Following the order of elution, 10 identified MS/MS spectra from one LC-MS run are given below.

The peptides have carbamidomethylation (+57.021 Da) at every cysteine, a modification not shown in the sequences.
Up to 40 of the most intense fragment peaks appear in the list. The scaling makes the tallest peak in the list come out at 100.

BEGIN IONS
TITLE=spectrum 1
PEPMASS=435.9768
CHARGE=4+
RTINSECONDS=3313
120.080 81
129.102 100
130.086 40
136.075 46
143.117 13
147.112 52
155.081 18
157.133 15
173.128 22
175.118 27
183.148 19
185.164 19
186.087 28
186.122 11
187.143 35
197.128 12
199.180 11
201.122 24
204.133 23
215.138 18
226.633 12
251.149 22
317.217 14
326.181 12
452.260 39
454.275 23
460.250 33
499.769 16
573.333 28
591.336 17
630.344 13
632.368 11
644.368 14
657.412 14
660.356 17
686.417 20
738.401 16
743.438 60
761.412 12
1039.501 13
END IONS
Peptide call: EALRM[Oxidation]GSEIFHHLGK (90%)
Chemical formula: C76H121N23O22S
Explained intensity: 42%
Bonds covered: 6 of 14
Observed mass: 1739.878 Da
Assigned peaks: F immonium = 120.080, y1-18 = 129.102, y1-17 = 130.086, y1 = 147.112, y2-18 = 186.122, y2 = 204.133, b4-18^2+ = 226.633, y3 = 317.217, b4-18 = 452.260, y4 = 454.275, y5 = 591.336, y6 = 738.401

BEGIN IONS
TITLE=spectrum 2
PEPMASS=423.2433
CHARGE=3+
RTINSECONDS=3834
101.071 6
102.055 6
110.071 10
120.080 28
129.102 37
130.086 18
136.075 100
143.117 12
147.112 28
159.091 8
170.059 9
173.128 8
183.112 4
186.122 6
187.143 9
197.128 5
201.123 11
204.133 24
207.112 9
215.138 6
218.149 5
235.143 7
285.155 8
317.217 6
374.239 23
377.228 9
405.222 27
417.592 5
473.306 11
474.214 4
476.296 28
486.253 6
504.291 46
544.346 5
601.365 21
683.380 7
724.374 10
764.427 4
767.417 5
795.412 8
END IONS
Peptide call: RTFVYGAVGIGK (99%)
Chemical formula: C59H94N16O15
Explained intensity: 77%
Bonds covered: 9 of 11
Observed mass: 1266.708 Da
Assigned peaks: F immonium = 120.080, y1-18 = 129.102, y1-17 = 130.086, Y immonium = 136.075, y1 = 147.112, y2-18 = 186.122, y2 = 204.133, internal GAVG = 285.155, y3 = 317.217, y4 = 374.239, a3 = 377.228, b3 = 405.222, y5 = 473.306, a4 = 476.296, b4 = 504.291, y6 = 544.346, y7 = 601.365, b6 = 724.374, y8 = 764.427, a7 = 767.417, b7 = 795.412

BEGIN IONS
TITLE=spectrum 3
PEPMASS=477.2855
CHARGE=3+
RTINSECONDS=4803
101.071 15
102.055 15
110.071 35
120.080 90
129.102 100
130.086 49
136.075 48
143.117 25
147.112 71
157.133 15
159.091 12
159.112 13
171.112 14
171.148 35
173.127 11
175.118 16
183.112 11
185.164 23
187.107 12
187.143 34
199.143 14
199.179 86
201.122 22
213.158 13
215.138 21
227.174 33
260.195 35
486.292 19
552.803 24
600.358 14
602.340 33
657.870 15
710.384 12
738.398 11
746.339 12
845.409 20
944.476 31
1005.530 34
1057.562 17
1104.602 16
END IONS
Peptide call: LLVVAERYPELK (99%)
Chemical formula: C67H112N16O18
Explained intensity: 50%
Bonds covered: 6 of 11
Observed mass: 1428.835 Da
Assigned peaks: E immonium = 102.055, y1-18 = 129.102, y1-17 = 130.086, Y immonium = 136.075, y1 = 147.112, a2 = 199.179, b2 = 227.174, y2 = 260.195, y4 = 486.292, y9^2+ = 552.803, y10^2+ = 602.340, y8 = 1005.530, y9 = 1104.602

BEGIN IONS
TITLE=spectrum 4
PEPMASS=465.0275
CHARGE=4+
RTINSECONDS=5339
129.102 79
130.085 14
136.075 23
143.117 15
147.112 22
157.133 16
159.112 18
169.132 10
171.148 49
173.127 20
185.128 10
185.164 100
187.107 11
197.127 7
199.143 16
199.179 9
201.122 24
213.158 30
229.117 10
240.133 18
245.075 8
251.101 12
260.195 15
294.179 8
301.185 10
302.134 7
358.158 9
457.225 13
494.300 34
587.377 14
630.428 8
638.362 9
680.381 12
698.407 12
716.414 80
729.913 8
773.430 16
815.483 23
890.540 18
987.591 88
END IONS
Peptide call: VVLSVDEKPPYTIRLK (99%)
Chemical formula: C86H145N21O24
Explained intensity: 45%
Bonds covered: 9 of 15
Observed mass: 1856.081 Da
Assigned peaks: y1-18 = 129.102, y1-17 = 130.085, Y immonium = 136.075, y1 = 147.112, a2 = 171.148, b2 = 199.143, y2 = 260.195, internal SVD = 302.134, y8^2+ = 494.300, y5 = 630.428, y11^2+ = 680.381, y12^2+ = 729.913, y13^2+ = 773.430, y7 = 890.540, y8 = 987.591

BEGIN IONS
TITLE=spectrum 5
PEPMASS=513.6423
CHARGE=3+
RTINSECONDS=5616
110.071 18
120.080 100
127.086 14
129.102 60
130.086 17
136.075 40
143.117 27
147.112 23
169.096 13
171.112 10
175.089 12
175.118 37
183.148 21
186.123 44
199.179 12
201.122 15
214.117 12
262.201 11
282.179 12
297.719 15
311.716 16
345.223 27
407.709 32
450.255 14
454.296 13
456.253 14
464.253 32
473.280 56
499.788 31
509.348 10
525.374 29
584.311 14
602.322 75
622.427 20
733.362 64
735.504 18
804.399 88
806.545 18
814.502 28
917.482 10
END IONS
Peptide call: VKLIAPIAMEQGLR (98%)
Chemical formula: C69H123N19O18S
Explained intensity: 49%
Bonds covered: 8 of 13
Observed mass: 1537.905 Da
Assigned peaks: internal GL-28 = 143.117, internal AP = 169.096, internal GL = 171.112, y1 = 175.118, internal IAP = 282.179, b6^2+ = 311.716, y3 = 345.223, y4-17 = 456.253, y4 = 473.280, b5 = 525.374, y5-18 = 584.311, y5 = 602.322, b6 = 622.427, y6 = 733.362, b7 = 735.504, y7 = 804.399, b8 = 806.545, y8 = 917.482

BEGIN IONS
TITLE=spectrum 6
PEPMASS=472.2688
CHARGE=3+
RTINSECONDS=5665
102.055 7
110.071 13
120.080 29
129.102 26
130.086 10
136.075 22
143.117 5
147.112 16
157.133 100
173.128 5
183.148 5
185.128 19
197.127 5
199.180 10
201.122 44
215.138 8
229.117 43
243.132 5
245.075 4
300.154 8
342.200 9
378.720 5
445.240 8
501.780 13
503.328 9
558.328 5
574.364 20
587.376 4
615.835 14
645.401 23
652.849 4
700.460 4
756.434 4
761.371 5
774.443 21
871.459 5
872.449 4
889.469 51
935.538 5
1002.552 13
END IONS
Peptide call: AIDLIDEAASRIK (99%)
Chemical formula: C61H107N17O21
Explained intensity: 78%
Bonds covered: 9 of 12
Observed mass: 1413.785 Da
Assigned peaks: E immonium = 102.055, y1-18 = 129.102, y1-17 = 130.086, y1 = 147.112, a2 = 157.133, b2 = 185.128, internal ID-28 = 201.122, internal ID = 229.117, internal DE = 245.075, b3 = 300.154, internal IDL = 342.200, y7-18^2+ = 378.720, y8^2+ = 445.240, y9^2+ = 501.780, y4 = 503.328, y5 = 574.364, y11^2+ = 615.835, y6 = 645.401, y7-18 = 756.434, y7 = 774.443, y8-18 = 871.459, y8-17 = 872.449, y8 = 889.469, y9 = 1002.552

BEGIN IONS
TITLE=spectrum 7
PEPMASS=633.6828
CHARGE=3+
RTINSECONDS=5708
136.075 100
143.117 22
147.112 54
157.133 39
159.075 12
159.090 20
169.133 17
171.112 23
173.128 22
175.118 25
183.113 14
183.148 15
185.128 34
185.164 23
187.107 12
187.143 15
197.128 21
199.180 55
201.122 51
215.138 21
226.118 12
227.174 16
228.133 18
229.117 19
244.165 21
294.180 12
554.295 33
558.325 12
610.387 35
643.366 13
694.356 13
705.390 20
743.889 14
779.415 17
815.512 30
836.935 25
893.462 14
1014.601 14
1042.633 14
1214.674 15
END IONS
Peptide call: LLDSGQAGDNIGALLRGTK (90%)
Chemical formula: C80H139N25O28
Explained intensity: 26%
Bonds covered: 8 of 18
Observed mass: 1898.027 Da
Assigned peaks: y1 = 147.112, a2 = 199.180, b2 = 227.174, y13^2+ = 643.366, y16^2+ = 779.415, y8 = 815.512, y17^2+ = 836.935, y18^2+ = 893.462, y10 = 1042.633, y12 = 1214.674

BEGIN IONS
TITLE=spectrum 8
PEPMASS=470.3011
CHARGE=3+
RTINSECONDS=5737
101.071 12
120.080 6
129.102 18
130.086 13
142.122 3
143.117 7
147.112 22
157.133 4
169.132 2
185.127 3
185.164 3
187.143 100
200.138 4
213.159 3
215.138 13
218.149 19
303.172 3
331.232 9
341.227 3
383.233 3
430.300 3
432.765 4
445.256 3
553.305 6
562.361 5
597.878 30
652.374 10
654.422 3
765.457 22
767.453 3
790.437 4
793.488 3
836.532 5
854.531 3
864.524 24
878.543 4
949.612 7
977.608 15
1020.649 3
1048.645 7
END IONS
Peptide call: TLALRPDVIVLAK (99%)
Chemical formula: C65H117N17O17
Explained intensity: 62%
Bonds covered: 8 of 12
Observed mass: 1407.881 Da
Assigned peaks: y1-18 = 129.102, y1-17 = 130.086, y1 = 147.112, internal LA-28 = 157.133, internal LA = 185.127, internal VI-28 = 185.164, a2 = 187.143, y2-18 = 200.138, internal VI = 213.159, b2 = 215.138, y2 = 218.149, y3 = 331.232, internal ALR = 341.227, y4 = 430.300, y10^2+ = 562.361, y11^2+ = 597.878, y12^2+ = 654.422, y8 = 854.531

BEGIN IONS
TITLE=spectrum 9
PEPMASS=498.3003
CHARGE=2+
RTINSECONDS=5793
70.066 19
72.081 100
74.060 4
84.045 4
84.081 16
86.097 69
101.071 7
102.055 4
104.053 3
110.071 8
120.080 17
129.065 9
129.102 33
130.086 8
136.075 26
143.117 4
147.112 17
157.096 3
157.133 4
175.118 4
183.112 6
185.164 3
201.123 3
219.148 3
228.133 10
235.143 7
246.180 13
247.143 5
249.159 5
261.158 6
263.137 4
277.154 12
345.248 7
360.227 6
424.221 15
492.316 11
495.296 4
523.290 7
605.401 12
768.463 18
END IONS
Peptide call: AGVYLFVVK (99%)
Chemical formula: C50H78N10O11
Explained intensity: 86%
Bonds covered: 7 of 8
Observed mass: 994.586 Da
Assigned peaks: V immonium = 72.081, K-17 immonium = 84.081, L/I immonium = 86.097, a2 = 101.071, F immonium = 120.080, b2 = 129.065, y1-18 = 129.102, y1-17 = 130.086, Y immonium = 136.075, y1 = 147.112, internal GV = 157.096, internal FV-28 = 219.148, b3 = 228.133, internal VY-28 = 235.143, y2 = 246.180, internal FV = 247.143, internal YL-28 = 249.159, internal LF = 261.158, internal VY = 263.137, internal YL = 277.154, y3 = 345.248, internal LFV = 360.227, internal YLF = 424.221, y4 = 492.316, internal VYLF = 523.290, y5 = 605.401, y6 = 768.463

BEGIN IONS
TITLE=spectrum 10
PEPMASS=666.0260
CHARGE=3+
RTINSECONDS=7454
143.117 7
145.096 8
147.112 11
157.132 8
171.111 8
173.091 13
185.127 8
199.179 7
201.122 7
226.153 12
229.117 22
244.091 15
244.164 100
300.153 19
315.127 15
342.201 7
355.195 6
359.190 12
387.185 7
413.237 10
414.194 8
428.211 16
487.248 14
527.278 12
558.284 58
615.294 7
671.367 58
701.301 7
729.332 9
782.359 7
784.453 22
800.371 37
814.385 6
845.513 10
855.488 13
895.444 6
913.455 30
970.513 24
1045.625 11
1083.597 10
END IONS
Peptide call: VADQISDAILDALLAQDPK (99%)
Chemical formula: C87H146N22O31
Explained intensity: 89%
Bonds covered: 15 of 18
Observed mass: 1995.056 Da
Assigned peaks: a2 = 143.117, y1 = 147.112, internal AI-28 = 157.132, b2 = 171.111, internal AI = 185.127, internal IS = 201.122, y2-18 = 226.153, internal LD = 229.117, internal DQ = 244.091, y2 = 244.164, internal DAI = 300.153, internal ADQ = 315.127, internal ILD = 342.201, y3 = 359.190, internal ISDA = 387.185, internal DAIL = 413.237, b4 = 414.194, internal ADQI = 428.211, y4 = 487.248, b5 = 527.278, y5 = 558.284, y6 = 671.367, b7 = 729.332, b8-18 = 782.359, y7 = 784.453, b8 = 800.371, y8 = 855.488, b9-18 = 895.444, b9 = 913.455, y9 = 970.513, y10 = 1083.597

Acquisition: For digestion, trypsin was used. Mass spectrometer Q Exactive Plus, fragmentation HCD.